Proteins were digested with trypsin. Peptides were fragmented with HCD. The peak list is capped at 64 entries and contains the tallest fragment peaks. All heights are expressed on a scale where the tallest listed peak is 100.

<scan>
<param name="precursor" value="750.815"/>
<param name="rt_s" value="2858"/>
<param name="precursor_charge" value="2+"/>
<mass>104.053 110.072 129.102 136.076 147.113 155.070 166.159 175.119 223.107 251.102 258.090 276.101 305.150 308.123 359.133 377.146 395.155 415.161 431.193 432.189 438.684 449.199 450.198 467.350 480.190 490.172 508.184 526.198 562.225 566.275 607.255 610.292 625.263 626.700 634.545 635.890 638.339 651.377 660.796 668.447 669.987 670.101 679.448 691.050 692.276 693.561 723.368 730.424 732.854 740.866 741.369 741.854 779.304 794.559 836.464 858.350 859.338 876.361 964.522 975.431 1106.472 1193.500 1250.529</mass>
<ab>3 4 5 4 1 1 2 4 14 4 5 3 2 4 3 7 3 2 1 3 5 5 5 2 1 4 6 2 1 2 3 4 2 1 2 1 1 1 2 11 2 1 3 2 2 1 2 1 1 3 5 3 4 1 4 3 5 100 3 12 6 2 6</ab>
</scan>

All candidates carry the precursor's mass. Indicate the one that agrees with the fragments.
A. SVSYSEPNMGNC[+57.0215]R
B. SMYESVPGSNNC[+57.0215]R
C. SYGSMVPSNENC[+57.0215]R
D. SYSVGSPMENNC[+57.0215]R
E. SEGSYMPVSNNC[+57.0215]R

C, sequence SYGSMVPSNENC[+57.0215]R. For the b and y ions, the match counts are 2 for A, 2 for B, 14 for C, 5 for D and 2 for E.

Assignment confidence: 99%
Matched peaks: 104.053 is imm(M), 136.076 is imm(Y), 175.119 is y1, 223.107 is a2, 251.102 is b2, 258.090 is internal GSM-18, 276.101 is internal GSM, 308.123 is b3, 377.146 is b4-18, 395.155 is b4, 438.684 is y7^2+, 508.184 is b5-18, 526.198 is b5, 607.255 is b6-18, 625.263 is b6, 692.276 is y5, 779.304 is y6, 858.350 is y7-18, 859.338 is y7-17, 876.361 is y7, 975.431 is y8, 1106.472 is y9, 1193.500 is y10, 1250.529 is y11